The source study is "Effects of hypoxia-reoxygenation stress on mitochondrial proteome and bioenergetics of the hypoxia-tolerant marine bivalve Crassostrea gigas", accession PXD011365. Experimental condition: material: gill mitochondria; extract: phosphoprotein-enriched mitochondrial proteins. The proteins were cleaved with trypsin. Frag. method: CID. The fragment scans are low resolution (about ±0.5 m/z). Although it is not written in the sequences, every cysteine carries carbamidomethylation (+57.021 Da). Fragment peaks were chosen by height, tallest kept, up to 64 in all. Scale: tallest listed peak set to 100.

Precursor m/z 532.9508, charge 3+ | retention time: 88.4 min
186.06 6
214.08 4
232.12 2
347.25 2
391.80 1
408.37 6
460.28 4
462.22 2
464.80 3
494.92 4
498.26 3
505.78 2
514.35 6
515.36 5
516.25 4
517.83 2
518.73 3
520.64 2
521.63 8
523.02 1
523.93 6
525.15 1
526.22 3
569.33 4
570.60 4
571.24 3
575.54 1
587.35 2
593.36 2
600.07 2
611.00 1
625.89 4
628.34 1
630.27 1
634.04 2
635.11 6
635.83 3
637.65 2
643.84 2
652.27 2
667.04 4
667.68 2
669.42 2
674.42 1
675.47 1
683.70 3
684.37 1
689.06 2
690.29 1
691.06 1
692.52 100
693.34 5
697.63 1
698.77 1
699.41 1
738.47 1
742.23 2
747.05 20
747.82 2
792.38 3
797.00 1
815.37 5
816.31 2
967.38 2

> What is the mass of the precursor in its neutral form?
The m/z less the proton mass (1.00728), all multiplied by 3, is 1595.831 Da.

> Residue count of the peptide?
14 residues in total.

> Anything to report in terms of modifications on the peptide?
Modifications to report: none.

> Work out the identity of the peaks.
y12++ = 692.52, y7++ = 408.37, a2 = 186.06, y7 = 815.37, b2 = 214.08, y8++ = 464.80, y5 = 571.24, y7 isotope = 816.31, b6 = 669.42, b6-NH3 = 652.27

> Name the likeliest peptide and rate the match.
NVNELVIPFSAEHK, 99%

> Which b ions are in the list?
b2 and b6.

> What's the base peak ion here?
Identity of m/z 692.52: y12++ - the last 12 residues (NELVIPFSAEHK), charge 2+.

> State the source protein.
Dual oxidase maturation factor 1 (A0A8W8INN9), residues 250 to 263; the same sequence is also encoded elsewhere (other genes: 7).